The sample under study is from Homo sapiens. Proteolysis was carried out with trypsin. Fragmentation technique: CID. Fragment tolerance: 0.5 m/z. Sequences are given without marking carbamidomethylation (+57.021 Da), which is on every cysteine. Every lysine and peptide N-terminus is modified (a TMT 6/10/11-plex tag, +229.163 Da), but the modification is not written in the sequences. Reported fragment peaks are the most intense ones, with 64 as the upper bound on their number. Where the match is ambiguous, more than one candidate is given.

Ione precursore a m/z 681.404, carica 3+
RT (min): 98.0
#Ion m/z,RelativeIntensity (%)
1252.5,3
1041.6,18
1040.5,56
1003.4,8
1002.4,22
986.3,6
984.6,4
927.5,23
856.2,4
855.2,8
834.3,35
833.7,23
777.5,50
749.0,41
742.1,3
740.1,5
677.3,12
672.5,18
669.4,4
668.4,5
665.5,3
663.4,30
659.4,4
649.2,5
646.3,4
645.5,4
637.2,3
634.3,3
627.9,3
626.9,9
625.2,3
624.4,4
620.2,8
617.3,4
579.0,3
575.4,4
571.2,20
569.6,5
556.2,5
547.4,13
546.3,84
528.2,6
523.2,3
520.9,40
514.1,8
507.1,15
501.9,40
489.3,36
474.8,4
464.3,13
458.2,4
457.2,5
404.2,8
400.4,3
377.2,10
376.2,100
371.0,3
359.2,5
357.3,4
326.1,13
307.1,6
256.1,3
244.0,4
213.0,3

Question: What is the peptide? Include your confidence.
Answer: EVIIDQLPDLMGLK
Confidence in the match: 99%

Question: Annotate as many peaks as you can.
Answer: 376.2 is y_1, 377.2 is y_1 13C, 464.3 is b_6 2+, 489.3 is y_2, 501.9 is y_7 2+, 520.9 is b_7 2+, 528.2 is y_3-H2O, 546.3 is y_3, 547.4 is y_3 13C, 571.2 is b_3, 626.9 is b_9 2+, 659.4 is y_4-H2O, 677.3 is y_4, 749.0 is b_11 2+, 777.5 is b_12 2+, 834.3 is b_13 2+, 927.5 is b_6, 1002.4 is y_7, 1003.4 is y_7 13C, 1040.5 is b_7, 1041.6 is b_7 13C, 1252.5 is b_9

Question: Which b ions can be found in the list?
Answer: b3, b6, b7, b9, b11, b12 and b13.

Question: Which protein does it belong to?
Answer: Low-density lipoprotein receptor-related protein 6 (LRP6, O75581), residues 566 to 579.

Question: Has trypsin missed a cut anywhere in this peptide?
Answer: Missed sites: 0.

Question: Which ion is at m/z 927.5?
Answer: m/z 927.5 is labelled b_6, which refers to the first 6 residues (EVIIDQ), charge 1+.